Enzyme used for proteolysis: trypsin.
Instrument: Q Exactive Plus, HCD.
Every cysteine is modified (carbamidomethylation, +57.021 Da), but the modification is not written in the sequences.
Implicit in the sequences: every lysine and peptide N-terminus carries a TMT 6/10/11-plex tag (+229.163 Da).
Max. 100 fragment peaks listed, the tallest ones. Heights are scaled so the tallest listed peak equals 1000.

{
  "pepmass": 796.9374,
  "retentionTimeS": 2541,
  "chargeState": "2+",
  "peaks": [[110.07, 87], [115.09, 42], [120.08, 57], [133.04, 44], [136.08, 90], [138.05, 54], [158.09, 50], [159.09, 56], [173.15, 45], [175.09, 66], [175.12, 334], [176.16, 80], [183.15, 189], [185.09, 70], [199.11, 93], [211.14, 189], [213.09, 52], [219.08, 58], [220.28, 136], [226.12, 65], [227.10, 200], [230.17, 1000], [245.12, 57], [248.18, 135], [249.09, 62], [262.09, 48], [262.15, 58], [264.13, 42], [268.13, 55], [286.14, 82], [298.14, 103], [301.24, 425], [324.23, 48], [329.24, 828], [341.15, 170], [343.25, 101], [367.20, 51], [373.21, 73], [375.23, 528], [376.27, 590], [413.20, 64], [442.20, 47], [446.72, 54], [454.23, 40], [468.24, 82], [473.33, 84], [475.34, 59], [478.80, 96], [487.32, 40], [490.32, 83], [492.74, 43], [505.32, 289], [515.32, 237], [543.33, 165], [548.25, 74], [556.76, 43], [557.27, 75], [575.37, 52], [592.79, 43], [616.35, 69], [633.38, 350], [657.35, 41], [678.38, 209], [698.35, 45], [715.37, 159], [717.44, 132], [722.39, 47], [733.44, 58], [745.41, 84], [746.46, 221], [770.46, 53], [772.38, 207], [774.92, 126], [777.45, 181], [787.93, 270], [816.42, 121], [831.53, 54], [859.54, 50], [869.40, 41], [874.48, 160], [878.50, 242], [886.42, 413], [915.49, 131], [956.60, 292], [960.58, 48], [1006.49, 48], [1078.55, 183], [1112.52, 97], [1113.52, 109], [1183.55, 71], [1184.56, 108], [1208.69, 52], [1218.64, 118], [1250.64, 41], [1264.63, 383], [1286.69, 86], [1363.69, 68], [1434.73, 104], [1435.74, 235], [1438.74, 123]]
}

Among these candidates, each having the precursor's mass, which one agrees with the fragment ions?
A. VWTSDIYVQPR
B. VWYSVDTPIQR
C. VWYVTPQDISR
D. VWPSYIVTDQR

Answer: C
The counts of b and y ions that match are 6 for A, 7 for B, 14 for C and 5 for D.

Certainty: confident
Fragment annotation:
175.12 y1
262.15 y2
375.23 y3
715.37 y6
816.42 y7
915.49 y8
1078.55 y9
1264.63 y10
329.24 b1
515.32 b2
678.38 b3
777.45 b4
878.50 b5
1218.64 b8
158.09 y1-NH3
245.12 y2-NH3
698.35 y6-NH3
301.24 a1
487.32 a2
787.93 precursor-H2O++
341.15 PQD internal
454.23 PQDI internal
136.08 Y immonium
159.09 W immonium
230.17 cleaved tag